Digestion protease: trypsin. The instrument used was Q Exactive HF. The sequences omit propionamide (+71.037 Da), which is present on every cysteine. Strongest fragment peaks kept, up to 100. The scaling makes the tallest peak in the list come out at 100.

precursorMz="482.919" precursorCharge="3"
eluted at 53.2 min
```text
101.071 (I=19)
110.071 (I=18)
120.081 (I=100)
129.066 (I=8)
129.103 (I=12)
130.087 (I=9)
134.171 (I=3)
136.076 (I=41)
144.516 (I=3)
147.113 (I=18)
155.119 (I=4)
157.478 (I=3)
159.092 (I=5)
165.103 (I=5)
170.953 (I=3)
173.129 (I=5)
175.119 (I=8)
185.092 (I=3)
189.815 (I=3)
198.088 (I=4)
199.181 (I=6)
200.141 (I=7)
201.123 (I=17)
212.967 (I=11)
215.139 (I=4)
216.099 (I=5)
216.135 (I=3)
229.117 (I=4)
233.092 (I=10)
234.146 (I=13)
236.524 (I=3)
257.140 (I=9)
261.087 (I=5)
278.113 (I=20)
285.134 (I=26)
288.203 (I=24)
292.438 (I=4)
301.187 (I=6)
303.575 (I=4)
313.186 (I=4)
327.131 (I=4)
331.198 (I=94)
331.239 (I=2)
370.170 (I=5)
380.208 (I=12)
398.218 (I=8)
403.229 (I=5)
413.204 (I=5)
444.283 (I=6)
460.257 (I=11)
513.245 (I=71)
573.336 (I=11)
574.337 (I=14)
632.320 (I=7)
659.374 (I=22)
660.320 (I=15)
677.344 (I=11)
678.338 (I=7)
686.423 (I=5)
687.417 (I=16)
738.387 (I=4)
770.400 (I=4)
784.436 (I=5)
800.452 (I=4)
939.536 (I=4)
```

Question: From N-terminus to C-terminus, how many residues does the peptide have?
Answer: Peptide length = 13 residues.

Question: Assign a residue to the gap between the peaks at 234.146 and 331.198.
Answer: Between the peaks lies a gap of 97.052, matching proline (P), for which the residue mass is 97.053.

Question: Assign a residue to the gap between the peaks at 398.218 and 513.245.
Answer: Difference 115.027, in line with aspartate (D) (residue mass 115.027).

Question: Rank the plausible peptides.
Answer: HFLDFQGSAIPSK, 99%

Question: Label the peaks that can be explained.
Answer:
120.081,immonium F
331.198,y(3)
513.245,b(4)
285.134,b(2)
659.374,y(7)
101.071,immonium Q
147.113,y(1)
110.071,immonium H
201.123,int LD-CO
660.320,b(5)
234.146,y(2)
129.103,y(1)-H2O
380.208,b(3)-H2O
130.087,y(1)-NH3
257.140,a(2)
398.218,b(3)
632.320,a(5)
444.283,y(4)
216.099,int GSA
229.117,int LD
198.088,int GSA-H2O
770.400,y(8)-NH3
313.186,y(3)-H2O
216.135,y(2)-H2O
185.092,int PS

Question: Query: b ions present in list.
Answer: b2, b3, b4 and b5.